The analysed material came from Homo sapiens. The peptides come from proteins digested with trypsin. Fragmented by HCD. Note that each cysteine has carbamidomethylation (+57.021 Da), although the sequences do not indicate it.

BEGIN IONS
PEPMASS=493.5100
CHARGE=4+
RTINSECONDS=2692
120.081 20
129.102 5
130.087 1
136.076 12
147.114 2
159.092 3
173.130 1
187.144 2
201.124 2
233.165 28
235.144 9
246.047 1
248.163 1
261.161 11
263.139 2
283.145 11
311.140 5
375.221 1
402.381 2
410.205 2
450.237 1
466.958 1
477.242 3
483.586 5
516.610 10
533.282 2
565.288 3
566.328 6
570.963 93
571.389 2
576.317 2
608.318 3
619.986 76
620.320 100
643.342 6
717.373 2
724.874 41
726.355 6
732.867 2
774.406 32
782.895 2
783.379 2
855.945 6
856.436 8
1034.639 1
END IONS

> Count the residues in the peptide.
Number of residues: 15.

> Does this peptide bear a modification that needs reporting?
No, none to report.

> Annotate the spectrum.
[(120.081, "imm(F)"), (129.102, "y1-H2O"), (130.087, "y1-NH3"), (136.076, "imm(Y)"), (147.114, "y1"), (233.165, "a2"), (235.144, "YV-CO internal"), (248.163, "y2"), (261.161, "b2"), (263.139, "YV internal"), (283.145, "FY-CO internal"), (311.140, "FY internal"), (410.205, "FYV internal"), (450.237, "y4"), (483.586, "y11+++"), (516.610, "y12+++"), (570.963, "y13+++"), (619.986, "y14+++"), (620.320, "y14+++ 13C"), (643.342, "y10++"), (724.874, "y11++"), (774.406, "y12++"), (855.945, "y13++")]

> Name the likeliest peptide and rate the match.
#1 IFYVYMKRKYEAMTK (confidence 0.99)

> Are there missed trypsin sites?
Yes, 3: after K7, R8 and K9.

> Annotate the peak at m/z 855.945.
You are looking at y13++ at m/z 855.945, which corresponds to the last 13 residues (YVYMKRKYEAMTK), charge 2+.

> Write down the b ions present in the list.
b2.

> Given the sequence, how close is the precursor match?
Error -2.5 ppm vs. calculated m/z 493.5112.